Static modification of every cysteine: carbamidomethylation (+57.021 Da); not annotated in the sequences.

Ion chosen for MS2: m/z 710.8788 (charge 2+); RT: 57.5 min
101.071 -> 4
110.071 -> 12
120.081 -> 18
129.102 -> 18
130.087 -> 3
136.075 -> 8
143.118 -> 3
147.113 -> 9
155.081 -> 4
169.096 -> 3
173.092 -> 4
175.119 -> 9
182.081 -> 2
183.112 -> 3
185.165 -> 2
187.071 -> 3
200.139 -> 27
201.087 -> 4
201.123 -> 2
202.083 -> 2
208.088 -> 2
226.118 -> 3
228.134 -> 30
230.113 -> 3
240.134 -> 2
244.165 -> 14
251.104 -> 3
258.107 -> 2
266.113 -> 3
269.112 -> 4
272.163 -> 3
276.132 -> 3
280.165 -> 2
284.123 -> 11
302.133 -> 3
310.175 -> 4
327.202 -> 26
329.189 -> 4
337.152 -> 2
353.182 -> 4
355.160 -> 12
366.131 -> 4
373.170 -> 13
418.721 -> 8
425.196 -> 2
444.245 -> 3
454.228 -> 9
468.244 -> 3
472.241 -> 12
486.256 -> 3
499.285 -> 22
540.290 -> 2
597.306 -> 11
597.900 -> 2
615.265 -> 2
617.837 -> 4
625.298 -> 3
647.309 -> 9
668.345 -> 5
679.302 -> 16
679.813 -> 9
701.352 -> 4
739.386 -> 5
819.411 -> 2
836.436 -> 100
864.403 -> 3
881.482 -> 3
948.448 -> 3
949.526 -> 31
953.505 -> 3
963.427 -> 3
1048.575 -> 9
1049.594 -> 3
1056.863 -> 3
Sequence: EATAVLPAAGPNPGR
Chance of being right: 99%
Modifications: none
Theoretical neutral mass: 1419.7470 Da
Error: -2.8 ppm
Cleavages seen: 11 of 14
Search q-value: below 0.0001
Precursor neutral mass: 1419.743 Da
Stretches of unproven order: E1-A2, P11-N12, P13-G14
Peak identities: y1 = 175.119, y3 = 329.189, y5 = 540.290, y6 = 597.306, y7 = 668.345, y8 = 739.386, y9 = 836.436, y9++ = 418.721, y10 = 949.526, y11 = 1048.575, b2 = 201.087, b3 = 302.133, b4 = 373.170, b5 = 472.241, b10 = 881.482, y9-NH3 = 819.411, b3-H2O = 284.123, b4-H2O = 355.160, b5-H2O = 454.228, a2 = 173.092, a5 = 444.245, int. GP = 155.081, int. PA = 169.096, int. AGP = 226.118, int. PAA = 240.134

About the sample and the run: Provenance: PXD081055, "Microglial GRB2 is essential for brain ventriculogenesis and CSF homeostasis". In terms of species, the sample is from Mus musculus. Recorded for this sample: material: whole brain; genotype: microglia-specific Grb2 knockout (Cx3cr1-Cre Grb2 fl/fl); health: hydrocephalus. The peptides come from proteins digested with trypsin. Precursors were fragmented using HCD; instrument: Q Exactive Plus.